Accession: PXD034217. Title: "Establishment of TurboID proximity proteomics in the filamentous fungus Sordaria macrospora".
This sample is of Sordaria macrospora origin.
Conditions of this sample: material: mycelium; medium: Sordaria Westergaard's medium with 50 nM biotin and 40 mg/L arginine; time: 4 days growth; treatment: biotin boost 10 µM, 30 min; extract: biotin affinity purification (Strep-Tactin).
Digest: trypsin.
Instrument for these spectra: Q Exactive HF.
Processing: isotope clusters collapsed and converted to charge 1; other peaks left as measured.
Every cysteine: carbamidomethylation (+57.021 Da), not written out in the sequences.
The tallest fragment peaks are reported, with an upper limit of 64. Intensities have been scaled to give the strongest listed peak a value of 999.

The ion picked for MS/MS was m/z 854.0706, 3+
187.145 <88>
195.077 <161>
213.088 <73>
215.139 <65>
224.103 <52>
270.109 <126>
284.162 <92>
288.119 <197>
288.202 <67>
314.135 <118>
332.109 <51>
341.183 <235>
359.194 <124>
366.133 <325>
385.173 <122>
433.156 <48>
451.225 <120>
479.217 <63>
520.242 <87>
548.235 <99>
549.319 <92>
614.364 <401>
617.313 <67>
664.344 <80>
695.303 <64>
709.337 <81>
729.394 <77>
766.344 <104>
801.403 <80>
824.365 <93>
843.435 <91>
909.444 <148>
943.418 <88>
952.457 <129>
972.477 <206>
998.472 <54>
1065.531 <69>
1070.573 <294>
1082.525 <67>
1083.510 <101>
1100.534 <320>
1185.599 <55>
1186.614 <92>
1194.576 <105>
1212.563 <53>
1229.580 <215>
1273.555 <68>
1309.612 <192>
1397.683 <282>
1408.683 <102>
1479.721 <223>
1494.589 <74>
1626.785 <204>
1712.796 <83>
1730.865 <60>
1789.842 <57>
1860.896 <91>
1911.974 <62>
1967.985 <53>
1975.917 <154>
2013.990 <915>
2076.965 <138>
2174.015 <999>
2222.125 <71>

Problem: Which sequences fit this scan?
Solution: ETGVPTDAYFAVDEIKDDGTTTSK (very high, 99%)

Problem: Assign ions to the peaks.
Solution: y20 (2174.015), y14 (1479.721), y15 (1626.785), b3 (288.119), y12 (1309.612), y18 (1975.917), y19 (2076.965), y9 (952.457), b3-H2O (270.109), internal PTDA (385.173), internal PTD (314.135), y11 (1194.576), y13 (1408.683), internal PTDAY (548.235), y8 (824.365), y17 (1860.896), y7 (709.337), b2-H2O (213.088), internal PTDAYF (695.303), y16 (1789.842)